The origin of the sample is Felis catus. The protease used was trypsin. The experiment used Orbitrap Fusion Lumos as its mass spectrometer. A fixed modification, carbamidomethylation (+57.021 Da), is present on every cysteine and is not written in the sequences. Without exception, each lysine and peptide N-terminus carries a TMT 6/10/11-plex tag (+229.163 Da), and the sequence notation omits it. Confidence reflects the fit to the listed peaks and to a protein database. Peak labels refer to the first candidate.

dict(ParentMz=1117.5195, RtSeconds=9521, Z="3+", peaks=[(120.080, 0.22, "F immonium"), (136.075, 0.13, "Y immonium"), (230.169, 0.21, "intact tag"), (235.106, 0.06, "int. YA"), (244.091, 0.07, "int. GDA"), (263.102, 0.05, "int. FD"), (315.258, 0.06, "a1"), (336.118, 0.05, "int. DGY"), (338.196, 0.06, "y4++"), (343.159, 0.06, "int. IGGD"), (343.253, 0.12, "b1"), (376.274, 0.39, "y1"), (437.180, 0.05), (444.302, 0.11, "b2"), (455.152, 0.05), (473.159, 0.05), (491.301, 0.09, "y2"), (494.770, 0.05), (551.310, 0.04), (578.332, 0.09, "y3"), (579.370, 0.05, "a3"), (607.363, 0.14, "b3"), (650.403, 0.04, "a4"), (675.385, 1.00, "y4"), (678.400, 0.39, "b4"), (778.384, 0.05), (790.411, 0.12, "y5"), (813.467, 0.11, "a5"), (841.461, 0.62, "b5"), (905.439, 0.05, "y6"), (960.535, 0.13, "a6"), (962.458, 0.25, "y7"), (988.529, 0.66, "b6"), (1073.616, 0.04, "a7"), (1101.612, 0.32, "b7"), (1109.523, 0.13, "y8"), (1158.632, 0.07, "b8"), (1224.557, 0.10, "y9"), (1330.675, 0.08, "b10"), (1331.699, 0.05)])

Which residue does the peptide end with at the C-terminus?
Lysine (K)

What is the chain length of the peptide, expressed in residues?
A total of 27 residues.

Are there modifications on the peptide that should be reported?
No modification to report.

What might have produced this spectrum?
LTYAYFIGGDAGDAFDGYDFGDDPSDK 99%

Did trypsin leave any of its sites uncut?
None present.

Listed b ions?
b1, b2, b3, b4, b5, b6, b7, b8 and b10.